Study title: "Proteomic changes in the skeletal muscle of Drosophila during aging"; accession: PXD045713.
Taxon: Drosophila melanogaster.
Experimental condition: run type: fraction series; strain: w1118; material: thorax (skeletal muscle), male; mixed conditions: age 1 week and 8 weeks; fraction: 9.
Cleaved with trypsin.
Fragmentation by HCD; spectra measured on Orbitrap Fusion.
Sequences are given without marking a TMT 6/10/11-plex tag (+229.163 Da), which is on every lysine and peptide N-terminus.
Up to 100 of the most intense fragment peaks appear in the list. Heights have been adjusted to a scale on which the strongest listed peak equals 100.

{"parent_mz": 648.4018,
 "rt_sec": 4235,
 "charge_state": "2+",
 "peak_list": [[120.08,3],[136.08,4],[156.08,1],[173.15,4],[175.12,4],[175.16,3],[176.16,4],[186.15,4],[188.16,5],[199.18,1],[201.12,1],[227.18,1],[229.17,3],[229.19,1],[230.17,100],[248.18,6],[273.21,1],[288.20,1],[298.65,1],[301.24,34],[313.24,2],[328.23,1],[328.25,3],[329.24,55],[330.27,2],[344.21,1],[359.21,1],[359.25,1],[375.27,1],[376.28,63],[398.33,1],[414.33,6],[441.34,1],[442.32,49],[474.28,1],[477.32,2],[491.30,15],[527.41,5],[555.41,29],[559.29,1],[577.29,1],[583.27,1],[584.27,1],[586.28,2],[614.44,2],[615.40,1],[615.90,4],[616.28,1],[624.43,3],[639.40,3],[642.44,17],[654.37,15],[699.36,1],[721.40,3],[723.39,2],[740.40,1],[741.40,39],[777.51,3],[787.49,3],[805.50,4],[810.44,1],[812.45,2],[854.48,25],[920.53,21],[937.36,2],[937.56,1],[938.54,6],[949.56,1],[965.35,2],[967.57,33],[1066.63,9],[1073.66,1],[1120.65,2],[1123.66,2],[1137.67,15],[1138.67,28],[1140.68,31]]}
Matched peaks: 376.28 y1 +K, 491.30 y2 +D, 654.37 y3 +Y, 741.40 y4 +S, 854.48 y5 +L, 967.57 y6 +L, 329.24 b1 +V, 442.32 b2 +L, 555.41 b3 +L, 642.44 b4 +S, 805.50 b5 +Y, 920.53 b6 +D, 359.25 y1-17, 474.28 y2-17, 723.39 y4-18, 949.56 y6-18, 624.43 b4-18, 787.49 b5-18, 301.24 a1, 414.33 a2, 527.41 a3, 614.44 a4, 777.51 a5, 639.40 parent-18^2, 199.18 int(LL-28), 201.12 int(LS), 227.18 int(LL), 136.08 imm. Y, 230.17 tag ion
Peptide: VLLSYDK
Confidence in the match: very high
Modifications: only the fixed ones
Elemental formula: C55[13C]8H104N10[15N]2O16
Monoisotopic mass: 1294.7902 Da
Intensity explained: 75%
Precursor neutral mass: 1294.789 Da